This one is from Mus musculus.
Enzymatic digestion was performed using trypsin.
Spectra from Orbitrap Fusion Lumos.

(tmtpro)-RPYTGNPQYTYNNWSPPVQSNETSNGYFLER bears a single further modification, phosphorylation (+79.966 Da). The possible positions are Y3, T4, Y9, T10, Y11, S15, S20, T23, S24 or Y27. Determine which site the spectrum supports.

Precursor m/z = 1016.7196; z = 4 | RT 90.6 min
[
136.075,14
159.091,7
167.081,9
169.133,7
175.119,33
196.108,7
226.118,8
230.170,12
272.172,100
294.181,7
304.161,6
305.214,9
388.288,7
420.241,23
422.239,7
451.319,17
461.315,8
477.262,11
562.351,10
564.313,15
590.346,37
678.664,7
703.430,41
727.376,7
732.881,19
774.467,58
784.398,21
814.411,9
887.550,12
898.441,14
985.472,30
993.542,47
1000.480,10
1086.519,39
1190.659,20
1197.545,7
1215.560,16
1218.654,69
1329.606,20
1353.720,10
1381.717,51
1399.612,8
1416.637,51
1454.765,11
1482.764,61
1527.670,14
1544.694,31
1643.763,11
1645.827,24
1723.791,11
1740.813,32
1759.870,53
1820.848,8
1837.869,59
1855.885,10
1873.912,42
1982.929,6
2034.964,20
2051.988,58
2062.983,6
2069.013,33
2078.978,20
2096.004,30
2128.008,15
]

The residue carrying it is S15: (tmtpro)-RPYTGNPQYTYNNWS(ph)PPVQSNETSNGYFLER. Putting the modification on S15 matches b11 at 1645.827, b12 at 1759.870 and b13 at 1873.912; putting it on Y11 does not. When tested against b10 at 1482.764, b12 at 1759.870 and b13 at 1873.912, the placement at S15 holds and the placement at T10 does not. Looking at y13 at 1544.694, y15 at 1740.813 and y16 at 1837.869, the match is with S15, not with S20.

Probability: 99%
Ion assignments: immonium Y (136.075), immonium W (159.091), y1 (175.119), internal PQ (226.118), internal PPV (294.181), y2 (304.161), whole tag (305.214), internal PPVQ (422.239), b1 (461.315), y4 (564.313), y5 (727.376), b10-18^2 (732.881), y6 (784.398), b11-18^2 (814.411), y7 (898.441), y8 (985.472), b6 (993.542), y9 (1086.519), a8 (1190.659), y10-18 (1197.545), y10 (1215.560), b8 (1218.654), y11 (1329.606), a9 (1353.720), b9 (1381.717), y12-17 (1399.612), y12 (1416.637), a10 (1454.765), b10 (1482.764), y13-17 (1527.670), y13 (1544.694), y14 (1643.763), b11 (1645.827), y15-17 (1723.791), y15 (1740.813), b12 (1759.870), y16-17 (1820.848), y16 (1837.869), b13 (1873.912)